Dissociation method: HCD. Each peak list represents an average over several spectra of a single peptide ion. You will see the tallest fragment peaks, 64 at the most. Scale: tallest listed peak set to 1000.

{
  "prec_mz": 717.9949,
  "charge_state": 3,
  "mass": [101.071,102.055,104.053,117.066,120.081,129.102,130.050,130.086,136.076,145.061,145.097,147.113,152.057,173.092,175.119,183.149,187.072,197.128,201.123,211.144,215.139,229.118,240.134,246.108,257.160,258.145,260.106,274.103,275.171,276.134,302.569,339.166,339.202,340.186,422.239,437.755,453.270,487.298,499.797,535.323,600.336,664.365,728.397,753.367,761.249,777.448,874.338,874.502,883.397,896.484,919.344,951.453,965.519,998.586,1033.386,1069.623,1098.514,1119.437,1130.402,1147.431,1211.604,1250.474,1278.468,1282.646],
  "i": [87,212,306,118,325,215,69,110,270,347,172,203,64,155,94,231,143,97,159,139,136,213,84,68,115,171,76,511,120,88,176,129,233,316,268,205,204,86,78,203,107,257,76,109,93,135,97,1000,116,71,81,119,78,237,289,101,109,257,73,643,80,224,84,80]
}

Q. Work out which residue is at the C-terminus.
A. K (lysine).

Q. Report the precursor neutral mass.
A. 2150.963 Da, where the mass equals 3 times (m/z − 1.00728).

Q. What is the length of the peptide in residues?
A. 18 residues.

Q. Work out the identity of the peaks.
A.
147.113,y(1)
275.171,y(2)
422.239,y(3)
535.323,y(4)
664.365,y(5)
777.448,y(6)
874.502,y(7)
437.755,y(7)^2
883.397,y(14)^2
145.061,b(2)
274.103,b(3)
919.344,b(8)
1033.386,b(9)
1147.431,b(10)
1278.468,b(11)
129.102,y(1)-H2O
130.086,y(1)-NH3
257.160,y(2)-H2O
258.145,y(2)-NH3
1130.402,b(10)-NH3
117.066,a(2)
246.108,a(3)
1119.437,a(10)
1250.474,a(11)
183.149,int. PI-CO
187.072,int. GE
211.144,int. PI
276.134,int. FQ
340.186,int. PIE
453.270,int. PIEL
600.336,int. PIELF
728.397,int. PIELFQ
101.071,imm. Q
102.055,imm. E
104.053,imm. M
120.081,imm. F
136.076,imm. Y

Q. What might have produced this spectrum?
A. SGEIDMTYNNMPIELFQK + a sodium ion in place of a proton (+21.982 Da) (site open)
Certainty: 99%

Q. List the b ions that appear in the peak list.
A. b2, b3, b8, b9, b10 and b11.

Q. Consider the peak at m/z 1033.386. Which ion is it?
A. The ion observed at m/z 1033.386 is b(9). It represents the first 9 residues (SGEIDMTYN), charge 1+.